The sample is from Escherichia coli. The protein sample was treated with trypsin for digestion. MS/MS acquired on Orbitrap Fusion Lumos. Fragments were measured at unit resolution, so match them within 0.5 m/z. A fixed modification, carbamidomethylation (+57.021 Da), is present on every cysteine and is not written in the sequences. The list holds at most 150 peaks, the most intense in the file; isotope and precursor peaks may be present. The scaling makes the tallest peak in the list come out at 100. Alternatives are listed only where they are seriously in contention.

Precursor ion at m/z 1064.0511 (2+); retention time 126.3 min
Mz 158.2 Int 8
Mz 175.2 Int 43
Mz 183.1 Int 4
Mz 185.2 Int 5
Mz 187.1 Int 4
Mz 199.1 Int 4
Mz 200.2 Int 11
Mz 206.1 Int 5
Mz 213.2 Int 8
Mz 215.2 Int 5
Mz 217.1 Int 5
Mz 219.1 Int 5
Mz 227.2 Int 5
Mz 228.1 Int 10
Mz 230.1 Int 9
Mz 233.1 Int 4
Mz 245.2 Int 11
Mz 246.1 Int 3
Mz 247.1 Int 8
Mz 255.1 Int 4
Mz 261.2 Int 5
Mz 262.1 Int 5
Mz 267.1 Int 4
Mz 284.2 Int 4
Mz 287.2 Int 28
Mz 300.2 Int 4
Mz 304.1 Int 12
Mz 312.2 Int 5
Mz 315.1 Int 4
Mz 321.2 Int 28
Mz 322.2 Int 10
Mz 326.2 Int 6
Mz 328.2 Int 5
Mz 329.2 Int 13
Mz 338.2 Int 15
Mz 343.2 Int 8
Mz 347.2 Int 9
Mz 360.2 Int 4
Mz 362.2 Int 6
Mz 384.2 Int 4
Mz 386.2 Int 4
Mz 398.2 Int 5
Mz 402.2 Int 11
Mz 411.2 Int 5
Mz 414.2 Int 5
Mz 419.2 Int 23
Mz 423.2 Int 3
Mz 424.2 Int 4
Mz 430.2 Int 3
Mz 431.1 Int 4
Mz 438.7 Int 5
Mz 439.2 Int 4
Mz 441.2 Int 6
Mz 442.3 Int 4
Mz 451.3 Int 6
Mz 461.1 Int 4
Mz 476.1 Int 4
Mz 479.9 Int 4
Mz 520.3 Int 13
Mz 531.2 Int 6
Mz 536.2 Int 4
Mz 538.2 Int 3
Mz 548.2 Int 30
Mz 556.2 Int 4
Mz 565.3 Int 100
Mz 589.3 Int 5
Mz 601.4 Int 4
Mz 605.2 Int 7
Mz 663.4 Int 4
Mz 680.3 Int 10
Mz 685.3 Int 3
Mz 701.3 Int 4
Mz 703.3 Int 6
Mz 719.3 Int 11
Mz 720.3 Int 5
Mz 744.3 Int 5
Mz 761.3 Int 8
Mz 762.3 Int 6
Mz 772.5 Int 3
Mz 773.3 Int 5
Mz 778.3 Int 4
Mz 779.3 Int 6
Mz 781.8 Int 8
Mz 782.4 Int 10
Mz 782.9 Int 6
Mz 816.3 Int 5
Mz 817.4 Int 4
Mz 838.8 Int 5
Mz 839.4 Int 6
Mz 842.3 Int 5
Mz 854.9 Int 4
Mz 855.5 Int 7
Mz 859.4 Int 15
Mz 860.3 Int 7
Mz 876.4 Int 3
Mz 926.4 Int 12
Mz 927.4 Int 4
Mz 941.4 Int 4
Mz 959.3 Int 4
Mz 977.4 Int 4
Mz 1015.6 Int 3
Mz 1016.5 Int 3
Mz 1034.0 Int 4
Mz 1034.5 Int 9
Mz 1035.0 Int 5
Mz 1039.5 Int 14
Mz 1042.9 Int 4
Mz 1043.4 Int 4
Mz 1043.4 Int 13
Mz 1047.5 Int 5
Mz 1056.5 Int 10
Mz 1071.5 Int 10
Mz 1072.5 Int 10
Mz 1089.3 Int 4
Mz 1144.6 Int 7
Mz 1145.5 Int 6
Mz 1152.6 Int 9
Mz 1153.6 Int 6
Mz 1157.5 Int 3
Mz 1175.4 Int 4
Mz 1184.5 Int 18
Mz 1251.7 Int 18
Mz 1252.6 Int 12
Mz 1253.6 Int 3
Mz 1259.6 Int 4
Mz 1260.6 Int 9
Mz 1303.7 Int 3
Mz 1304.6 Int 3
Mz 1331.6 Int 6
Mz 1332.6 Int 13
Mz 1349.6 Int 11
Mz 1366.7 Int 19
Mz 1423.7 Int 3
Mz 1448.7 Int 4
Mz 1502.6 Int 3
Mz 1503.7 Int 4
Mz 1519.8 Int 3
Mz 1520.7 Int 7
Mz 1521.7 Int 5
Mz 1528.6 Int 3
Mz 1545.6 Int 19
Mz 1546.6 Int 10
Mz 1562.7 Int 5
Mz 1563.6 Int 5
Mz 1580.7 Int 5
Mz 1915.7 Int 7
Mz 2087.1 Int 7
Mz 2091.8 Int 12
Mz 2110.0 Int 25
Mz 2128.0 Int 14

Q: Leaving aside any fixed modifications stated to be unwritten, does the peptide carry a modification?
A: No, nothing to report.

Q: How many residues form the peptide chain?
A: Residue count: 17.

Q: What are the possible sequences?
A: FRDEGRDVLLFVDNIYR
How sure: confident, 99%

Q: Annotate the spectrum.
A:
y1: 175.2
b2-NH3: 287.2
b2: 304.1
y2-NH3: 321.2
y2: 338.2
b3-NH3: 402.2
b3: 419.2
y3: 451.3
a4 or y8++: 520.3
b4-NH3: 531.2
b4: 548.2
y4: 565.3
b5: 605.2
y5-NH3: 663.4
y5: 680.3
b6-NH3: 744.3
b6: 761.3
y6: 779.3
y14++: 854.9
b7-NH3: 859.4
b7-NH3 isotope: 860.3
b7: 876.4
y7: 926.4
y7 isotope: 927.4
y8: 1039.5
b9-NH3: 1071.5
y9: 1152.6
y9 isotope: 1153.6
b10-NH3: 1184.5
y10: 1251.7
y10 isotope: 1252.6
b11-NH3: 1331.6
y11-NH3: 1349.6
y11: 1366.7
b13: 1562.7
b13 isotope: 1563.6

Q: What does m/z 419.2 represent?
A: Peak at m/z 419.2, assigned b3: the first 3 residues (FRD), charge 1+.